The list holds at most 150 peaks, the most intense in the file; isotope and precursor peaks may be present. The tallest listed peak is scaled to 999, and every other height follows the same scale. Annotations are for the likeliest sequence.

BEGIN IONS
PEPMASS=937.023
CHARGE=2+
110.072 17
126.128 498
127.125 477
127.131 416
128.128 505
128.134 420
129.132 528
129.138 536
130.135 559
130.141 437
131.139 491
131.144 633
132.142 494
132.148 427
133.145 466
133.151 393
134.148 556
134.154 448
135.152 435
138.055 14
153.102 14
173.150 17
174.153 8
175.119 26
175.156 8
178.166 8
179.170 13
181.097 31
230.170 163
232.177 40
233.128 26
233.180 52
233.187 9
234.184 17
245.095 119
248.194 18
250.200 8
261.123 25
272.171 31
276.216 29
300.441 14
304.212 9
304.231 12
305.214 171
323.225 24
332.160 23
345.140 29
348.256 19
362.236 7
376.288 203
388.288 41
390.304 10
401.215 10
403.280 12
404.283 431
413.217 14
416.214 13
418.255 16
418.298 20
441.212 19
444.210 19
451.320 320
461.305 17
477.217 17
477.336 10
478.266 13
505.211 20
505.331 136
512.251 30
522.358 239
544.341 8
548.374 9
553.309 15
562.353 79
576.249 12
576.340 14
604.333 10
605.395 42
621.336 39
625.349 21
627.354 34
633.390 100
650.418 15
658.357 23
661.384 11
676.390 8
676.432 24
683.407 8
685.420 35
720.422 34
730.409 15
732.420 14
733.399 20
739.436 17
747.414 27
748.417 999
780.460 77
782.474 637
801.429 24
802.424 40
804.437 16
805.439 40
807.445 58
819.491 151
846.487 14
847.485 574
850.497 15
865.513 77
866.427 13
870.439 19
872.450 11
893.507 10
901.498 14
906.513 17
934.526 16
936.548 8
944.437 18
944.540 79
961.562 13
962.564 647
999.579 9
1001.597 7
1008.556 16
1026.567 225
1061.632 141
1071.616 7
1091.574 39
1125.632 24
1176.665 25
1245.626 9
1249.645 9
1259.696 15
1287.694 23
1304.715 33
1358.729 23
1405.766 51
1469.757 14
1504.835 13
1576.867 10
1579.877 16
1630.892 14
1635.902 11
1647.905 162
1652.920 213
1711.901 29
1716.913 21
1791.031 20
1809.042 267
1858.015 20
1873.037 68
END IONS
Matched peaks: 451.320 [y1], 522.358 [y2], 685.420 [y3], 782.474 [y4], 1026.567 [y6], 1125.632 [y7], 1469.757 [y11], 404.283 [b1], 505.331 [b2], 562.353 [b3], 633.390 [b4], 748.417 [b5], 847.485 [b6], 944.540 [b7], 1091.574 [b8], 865.513 [y5-CH4SO], 962.564 [y6-CH4SO], 1061.632 [y7-CH4SO], 1176.665 [y8-CH4SO], 1304.715 [y10-CH4SO], 1405.766 [y11-CH4SO], 544.341 [b3-H2O], 730.409 [b5-H2O], 1287.694 [b10-CH4SO], 1358.729 [b11-CH4SO], 376.288 [a1], 477.336 [a2], 605.395 [a4], 720.422 [a5], 819.491 [a6], 1873.037 [precursor], 233.128 [int. PY-CO], 245.095 [int. PM[Oxidation]], 261.123 [int. PY], 332.160 [int. PYA], 345.140 [int. TGAD], 505.211 [int. PM[Oxidation]PY], 576.249 [int. PM[Oxidation]PYA], 305.214 [intact tag], 126.128 [tag reporter], 127.125 [tag reporter], 127.131 [tag reporter], 128.128 [tag reporter], 128.134 [tag reporter], 129.132 [tag reporter], 129.138 [tag reporter], 130.135 [tag reporter], 130.141 [tag reporter], 131.139 [tag reporter], 131.144 [tag reporter], 132.142 [tag reporter], 132.148 [tag reporter], 133.145 [tag reporter], 133.151 [tag reporter], 134.148 [tag reporter], 134.154 [tag reporter], 135.152 [tag reporter]
Proposed peptide: [TMTpro]-VTGADVPM[Oxidation]PYAK[TMTpro] 0.99
Mods: a TMTpro tag on the N-terminus, oxidation on M8 and a TMTpro tag on K12 | Matched intensity: 86% | Protein match: Pyruvate dehydrogenase E1 component subunit beta, mitochondrial (PDHB, P11177) | Organism: Homo sapiens | Neutral mass: 1872.031 Da | Order not shown by the fragments: none

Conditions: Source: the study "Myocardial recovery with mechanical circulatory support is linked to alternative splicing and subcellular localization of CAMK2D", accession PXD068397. Derived from Homo sapiens. Peptides were produced with trypsin as the protease. Instrument for these spectra: Q Exactive HF-X. The software merged each recognised isotope cluster into one peak at charge 1.